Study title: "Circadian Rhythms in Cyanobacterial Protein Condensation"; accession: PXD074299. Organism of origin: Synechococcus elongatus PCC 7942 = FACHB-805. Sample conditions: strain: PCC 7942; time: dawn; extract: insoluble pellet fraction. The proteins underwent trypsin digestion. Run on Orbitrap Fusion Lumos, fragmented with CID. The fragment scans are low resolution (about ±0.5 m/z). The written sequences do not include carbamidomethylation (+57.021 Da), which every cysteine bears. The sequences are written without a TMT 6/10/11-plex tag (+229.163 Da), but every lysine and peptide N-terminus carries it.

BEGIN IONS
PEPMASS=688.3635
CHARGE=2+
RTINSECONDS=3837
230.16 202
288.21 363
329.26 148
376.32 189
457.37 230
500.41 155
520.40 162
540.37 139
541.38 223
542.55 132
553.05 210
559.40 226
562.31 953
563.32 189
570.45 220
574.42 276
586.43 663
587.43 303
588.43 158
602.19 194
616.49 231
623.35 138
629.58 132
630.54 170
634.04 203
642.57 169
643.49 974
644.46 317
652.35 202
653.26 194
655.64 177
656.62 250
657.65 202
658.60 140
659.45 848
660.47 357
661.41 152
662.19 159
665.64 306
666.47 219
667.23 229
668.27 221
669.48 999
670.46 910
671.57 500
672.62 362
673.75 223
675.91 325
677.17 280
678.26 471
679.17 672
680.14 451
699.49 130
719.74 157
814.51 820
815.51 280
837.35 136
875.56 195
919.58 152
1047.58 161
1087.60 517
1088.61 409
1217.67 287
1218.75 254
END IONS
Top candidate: VQIEDNCLR - very high, 99%
Calculated mass: 1374.7128 Da
Error: -0.3 ppm
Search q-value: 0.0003
Residues whose order the peaks leave open: N6-C7, L8-R9
Peaks accounted for: 288.21 [y2], 329.26 [b1], 457.37 [b2], 562.31 [y4], 563.32 [y4+i], 570.45 [b3], 679.17 [precursor-18(2+)], 699.49 [b4], 814.51 [b5], 815.51 [b5+i], 919.58 [y7], 1047.58 [y8]